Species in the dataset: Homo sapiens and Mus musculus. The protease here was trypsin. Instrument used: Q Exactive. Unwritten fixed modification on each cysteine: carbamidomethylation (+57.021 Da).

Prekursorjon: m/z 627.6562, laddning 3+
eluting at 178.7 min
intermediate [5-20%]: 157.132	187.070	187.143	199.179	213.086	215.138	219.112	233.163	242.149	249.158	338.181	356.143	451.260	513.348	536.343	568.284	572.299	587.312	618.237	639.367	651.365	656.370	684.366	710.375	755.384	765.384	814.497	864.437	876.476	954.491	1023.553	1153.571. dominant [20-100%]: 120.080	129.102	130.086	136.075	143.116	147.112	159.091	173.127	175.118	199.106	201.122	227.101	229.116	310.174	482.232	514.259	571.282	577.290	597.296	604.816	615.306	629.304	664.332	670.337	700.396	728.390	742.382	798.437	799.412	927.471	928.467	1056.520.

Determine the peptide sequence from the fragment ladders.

The uncharged mass of the precursor at m/z 627.6562 (3+) is 1879.947 Da.

The y-ion series, read from the C-terminus, with a start of 19.018 (water plus a proton):
y1 147.112: +128.094 = K
y2 310.174: +163.062 = Y
y4 536.343: +226.169 = a mass that would fit L/I + L/I
y5 651.365: +115.022 = D
y6 798.437: +147.072 = F
y7 927.471: +129.034 = E
y8 1056.520: +129.049 = E
y9 1153.571: +97.051 = P
Interval from the last y ion to the full peptide (MH+): 727.38 = a gap, left open

b ions: N-terminus first, starting mass one proton (1.007):
b? 514.259: +513.252 = a gap, left open
b? 615.306: +101.047 = T
b? 728.390: +113.084 = L/I
b? 954.491: +226.101 = a gap that could be E + P

The steps fix <gap 513.252>TLPEEFD<gap 226.169>YK, where a mass stands for residues that they leave open. I and L are not distinguished.

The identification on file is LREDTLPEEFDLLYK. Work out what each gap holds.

- LRED: calculated 513.255, observed 513.252
- LL: calculated 226.168, observed 226.169
Peptide mass: 1879.957 Da (calculated).

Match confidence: confident
Peak assignments: 147.112 -> y1 +K; 310.174 -> y2 +Y; 536.343 -> y4 +LL; 651.365 -> y5 +D; 798.437 -> y6 +F; 927.471 -> y7 +E; 1056.520 -> y8 +E; 1153.571 -> y9 +P; 577.290 -> y9(2+); 514.259 -> b4; 615.306 -> b5 +T; 728.390 -> b6 +L; 954.491 -> b8 +PE; 129.102 -> y1-H2O; 130.086 -> y1-NH3; 568.284 -> y9-H2O(2+); 597.296 -> b5-H2O; 710.375 -> b6-H2O; 587.312 -> a5; 700.396 -> a6; 187.143 -> int(TL-CO); 199.106 -> int(PE-CO); 201.122 -> int(DL-CO); 215.138 -> int(TL); 227.101 -> int(PE); 229.116 -> int(DL); 356.143 -> int(PEE); 618.237 -> int(PEEFD); 120.080 -> F immonium; 136.075 -> Y immonium